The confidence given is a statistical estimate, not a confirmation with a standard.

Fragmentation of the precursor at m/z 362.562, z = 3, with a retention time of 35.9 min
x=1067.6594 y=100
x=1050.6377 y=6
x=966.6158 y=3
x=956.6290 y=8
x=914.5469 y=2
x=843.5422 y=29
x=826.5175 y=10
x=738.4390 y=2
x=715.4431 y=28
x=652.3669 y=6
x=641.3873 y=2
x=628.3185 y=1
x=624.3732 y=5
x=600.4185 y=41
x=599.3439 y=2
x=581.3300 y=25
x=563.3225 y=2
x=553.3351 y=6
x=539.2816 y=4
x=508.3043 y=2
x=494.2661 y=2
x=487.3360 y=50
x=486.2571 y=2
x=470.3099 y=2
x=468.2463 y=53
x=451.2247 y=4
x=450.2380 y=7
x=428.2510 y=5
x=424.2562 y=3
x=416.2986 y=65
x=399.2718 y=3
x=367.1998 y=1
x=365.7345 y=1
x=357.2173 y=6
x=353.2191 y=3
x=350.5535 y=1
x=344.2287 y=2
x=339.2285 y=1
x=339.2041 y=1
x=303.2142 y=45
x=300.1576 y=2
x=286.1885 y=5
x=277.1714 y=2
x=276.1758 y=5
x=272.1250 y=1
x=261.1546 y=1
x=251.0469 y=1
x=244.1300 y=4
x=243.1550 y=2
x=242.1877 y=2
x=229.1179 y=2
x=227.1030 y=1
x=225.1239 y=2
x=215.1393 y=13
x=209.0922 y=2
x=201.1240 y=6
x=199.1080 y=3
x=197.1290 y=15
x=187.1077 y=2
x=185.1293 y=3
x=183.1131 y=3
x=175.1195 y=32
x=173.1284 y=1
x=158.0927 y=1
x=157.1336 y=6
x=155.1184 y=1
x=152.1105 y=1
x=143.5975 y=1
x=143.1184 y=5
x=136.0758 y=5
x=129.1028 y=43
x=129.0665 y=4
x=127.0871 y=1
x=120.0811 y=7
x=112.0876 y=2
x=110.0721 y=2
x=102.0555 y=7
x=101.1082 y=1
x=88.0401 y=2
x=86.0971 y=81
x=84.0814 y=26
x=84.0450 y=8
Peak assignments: 84.0450 [Imm-E-H2O], 84.0814 [Imm-K-NH3], 86.0971 [Imm-L/I], 88.0401 [Imm-D], 101.1082 [Imm-K], 102.0555 [a1], 112.0876 [Imm-R-NH3], 143.5975 [y2-NH3^2+], 152.1105 [y2^2+], 157.1336 [int LA-CO], 158.0927 [y1-NH3], 175.1195 [y1], 185.1293 [int LA], 201.1240 [int DL-CO], 215.1393 [a2], 225.1239 [b2-H2O], 229.1179 [int DL], 242.1877 [int IK], 244.1300 [int KD], 286.1885 [y2-NH3], 300.1576 [int DLA], 303.2142 [y2], 353.2191 [b3-H2O], 399.2718 [y3-NH3], 416.2986 [y3], 428.2510 [int KDLA], 468.2463 [b4-H2O], 470.3099 [y4-NH3], 486.2571 [b4], 487.3360 [y4], 581.3300 [b5-H2O], 599.3439 [b5], 600.4185 [y5], 652.3669 [b6-H2O], 715.4431 [y6], 826.5175 [y7-NH3], 843.5422 [y7], 956.6290 [y8]
Potential peptides:
  EIKDLAIKR, probability 99%
Modified residues: none; Cleavages seen: 8 of 8; From protein: E3 ubiquitin-protein ligase HECTD1 (HECTD1, Q9ULT8); Location: 2362-2370; Species: Homo sapiens; Measured neutral mass: 1084.664 Da; Residues the ladder does not order: none

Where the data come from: Sample source (organism): Homo sapiens. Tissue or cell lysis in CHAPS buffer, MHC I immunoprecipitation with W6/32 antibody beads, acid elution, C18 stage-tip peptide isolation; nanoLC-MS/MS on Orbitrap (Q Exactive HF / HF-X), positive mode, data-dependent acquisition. Sample conditions: extract: MHC class I immunoprecipitated peptides. Proteolytic digestion was not part of the sample preparation.